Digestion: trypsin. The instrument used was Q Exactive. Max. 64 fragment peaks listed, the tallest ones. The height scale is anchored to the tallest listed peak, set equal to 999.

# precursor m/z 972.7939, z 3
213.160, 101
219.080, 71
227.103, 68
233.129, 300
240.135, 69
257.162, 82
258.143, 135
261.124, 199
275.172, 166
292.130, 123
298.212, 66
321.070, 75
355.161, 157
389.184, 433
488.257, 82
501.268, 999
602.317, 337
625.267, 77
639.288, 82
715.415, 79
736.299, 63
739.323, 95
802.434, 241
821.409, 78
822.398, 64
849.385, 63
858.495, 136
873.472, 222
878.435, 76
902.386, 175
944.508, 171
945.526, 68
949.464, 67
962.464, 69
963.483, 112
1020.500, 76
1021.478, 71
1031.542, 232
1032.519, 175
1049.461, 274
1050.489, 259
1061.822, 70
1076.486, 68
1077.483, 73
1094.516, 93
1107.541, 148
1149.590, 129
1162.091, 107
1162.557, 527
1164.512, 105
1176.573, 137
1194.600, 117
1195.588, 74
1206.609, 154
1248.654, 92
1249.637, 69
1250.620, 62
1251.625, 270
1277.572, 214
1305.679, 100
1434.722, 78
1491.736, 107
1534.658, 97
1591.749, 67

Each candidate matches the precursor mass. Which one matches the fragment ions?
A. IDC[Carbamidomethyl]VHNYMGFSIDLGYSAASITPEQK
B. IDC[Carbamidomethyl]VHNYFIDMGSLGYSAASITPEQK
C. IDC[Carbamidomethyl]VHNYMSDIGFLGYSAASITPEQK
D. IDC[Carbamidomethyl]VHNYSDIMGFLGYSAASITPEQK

Candidate B: IDC[Carbamidomethyl]VHNYFIDMGSLGYSAASITPEQK.

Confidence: almost certain
Fragment assignments:
int(PE) 227.103
y2-18 257.162
y2-17 258.143
y2 275.172
int(PEQ) 355.161
int(MGSL) 389.184
y4 501.268
y5 602.317
b10^2+ 639.288
b6 739.323
y7 802.434
y8 873.472
b7 902.386
y9 944.508
y10 1031.542
b8 1049.461
y11 1194.600
y12 1251.625
b10 1277.572
y14-17 1434.722
y15-17 1491.736
b13-18 1534.658